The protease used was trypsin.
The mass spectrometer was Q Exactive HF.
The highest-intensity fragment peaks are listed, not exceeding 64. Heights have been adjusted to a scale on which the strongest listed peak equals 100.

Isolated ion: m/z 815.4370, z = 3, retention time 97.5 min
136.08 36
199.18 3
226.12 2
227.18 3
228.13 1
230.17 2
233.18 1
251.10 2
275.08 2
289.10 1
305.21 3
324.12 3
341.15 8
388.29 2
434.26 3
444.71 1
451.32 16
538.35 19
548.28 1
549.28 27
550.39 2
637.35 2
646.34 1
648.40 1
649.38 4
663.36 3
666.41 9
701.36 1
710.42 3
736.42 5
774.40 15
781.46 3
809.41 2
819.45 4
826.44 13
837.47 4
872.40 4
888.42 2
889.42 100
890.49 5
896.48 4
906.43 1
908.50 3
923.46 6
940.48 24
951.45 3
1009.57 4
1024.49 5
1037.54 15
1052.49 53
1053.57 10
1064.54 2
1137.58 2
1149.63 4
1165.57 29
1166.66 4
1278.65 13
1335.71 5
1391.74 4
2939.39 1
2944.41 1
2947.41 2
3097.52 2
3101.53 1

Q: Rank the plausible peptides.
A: [TMTpro]-EDPQDYLLLINC[Carbamidomethyl]QSK[TMTpro]
Certainty: very high

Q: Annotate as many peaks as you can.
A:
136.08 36 imm(Y)
199.18 3 int LL-CO
226.12 2 int PQ
227.18 3 int LL
228.13 1 int IN
230.17 2 n/a
233.18 1 n/a
251.10 2 n/a
275.08 2 int NC[Carbamidomethyl]
289.10 1 int C[Carbamidomethyl]Q
305.21 3 whole tag
324.12 3 n/a
341.15 8 int DPQ
388.29 2 n/a
434.26 3 b1+
444.71 1 n/a
451.32 16 y1+
538.35 19 y2+
548.28 1 n/a
549.28 27 b2+
550.39 2 n/a
637.35 2 n/a
646.34 1 b3+
648.40 1 y3-H2O+
649.38 4 y3-NH3+
663.36 3 n/a
666.41 9 y3+
701.36 1 n/a
710.42 3 n/a
736.42 5 n/a
774.40 15 b4+
781.46 3 n/a
809.41 2 y4-NH3+
819.45 4 n/a
826.44 13 y4+
837.47 4 n/a
872.40 4 b5-NH3+
888.42 2 n/a
889.42 100 b5+
890.49 5 n/a
896.48 4 n/a
906.43 1 n/a
908.50 3 n/a
923.46 6 y5-NH3+
940.48 24 y5+
951.45 3 n/a
1009.57 4 n/a
1024.49 5 a6+
1037.54 15 n/a
1052.49 53 b6+
1053.57 10 y6+
1064.54 2 n/a
1137.58 2 a7+
1149.63 4 y7-NH3+
1165.57 29 b7+
1166.66 4 y7+
1278.65 13 b8+
1335.71 5 n/a
1391.74 4 b9+
2939.39 1 n/a
2944.41 1 n/a
2947.41 2 n/a
3097.52 2 n/a
3101.53 1 n/a
Probable co-eluting peptide: [TMTpro]-SGSTVTAEIQGVIDAC[Carbamidomethyl]VK[TMTpro], 3+, precursor 815.12. Ions: 550.39: y2+; 637.35: b4+; 710.42: y3+; 736.42: b5+; 781.46: y4+; 837.47: b6+; 896.48: y5+; 908.50: b7+; 1009.57: y6+; 1037.54: b8+; 1335.71: b11+